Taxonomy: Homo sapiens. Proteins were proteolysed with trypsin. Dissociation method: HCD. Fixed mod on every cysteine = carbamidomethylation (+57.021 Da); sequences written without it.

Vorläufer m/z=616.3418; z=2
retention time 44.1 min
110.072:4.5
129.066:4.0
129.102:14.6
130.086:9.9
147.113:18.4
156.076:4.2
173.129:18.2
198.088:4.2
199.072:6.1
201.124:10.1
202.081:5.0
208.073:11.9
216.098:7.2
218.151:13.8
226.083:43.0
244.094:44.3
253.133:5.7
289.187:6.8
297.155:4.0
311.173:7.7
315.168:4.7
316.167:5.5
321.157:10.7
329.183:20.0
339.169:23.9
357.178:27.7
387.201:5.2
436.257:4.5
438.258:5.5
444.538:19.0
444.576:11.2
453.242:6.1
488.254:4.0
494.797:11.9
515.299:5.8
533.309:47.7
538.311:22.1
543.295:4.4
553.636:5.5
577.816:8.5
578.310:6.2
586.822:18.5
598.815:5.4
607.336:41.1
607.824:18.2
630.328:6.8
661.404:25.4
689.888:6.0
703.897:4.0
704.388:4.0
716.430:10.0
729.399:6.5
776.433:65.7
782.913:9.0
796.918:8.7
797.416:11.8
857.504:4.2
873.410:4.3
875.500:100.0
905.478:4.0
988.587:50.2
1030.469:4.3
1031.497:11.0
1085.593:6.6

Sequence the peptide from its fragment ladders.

The 2+ precursor ion, m/z 616.3418, has neutral mass 1230.669 Da.

y series, C-terminal end first, starting from the mass of water plus a proton (19.018):
y1 147.113: +128.095 = K
y2 218.151: +71.038 = A
y3 289.187: +71.036 = A
y4 436.257: +147.070 = F
y5 533.309: +97.052 = P
y6 661.404: +128.095 = K
y7 776.433: +115.029 = D
y8 875.500: +99.067 = V
y9 988.587: +113.087 = L/I
Difference between MH+ and the last y ion: 243.09 = a gap consistent with D + Q, or E + N, or G + W

b fragments, read from the N-terminus, starting with one proton (1.007):
b2 244.094: +243.087 = a gap consistent with D + Q, or E + N, or G + W
b3 357.178: +113.084 = L/I

So far the sequence reads [243.087]LVDKPFAAK, with masses in place of the unread parts. I and L are not distinguished.

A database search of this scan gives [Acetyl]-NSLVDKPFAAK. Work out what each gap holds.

The gap of 243.087 is [Acetyl]-NS, calculated 243.086.
Calculated mass 1230.661 Da; observed 1230.669 Da.

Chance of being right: 0.99
Matched peaks:
129.066	a1
129.102	y1-18
130.086	y1-17
147.113	y1
201.124	y2-17
216.098	a2
218.151	y2
226.083	b2-18
244.094	b2
289.187	y3
316.167	PFA internal
329.183	a3
339.169	b3-18
357.178	b3
387.201	PFAA internal
436.257	y4
438.258	y8^2
488.254	DKPF internal
494.797	y9^2
533.309	y5
538.311	y10^2
543.295	b10^2
607.336	prec-18^2
607.824	prec-17^2
661.404	y6
776.433	y7
875.500	y8
988.587	y9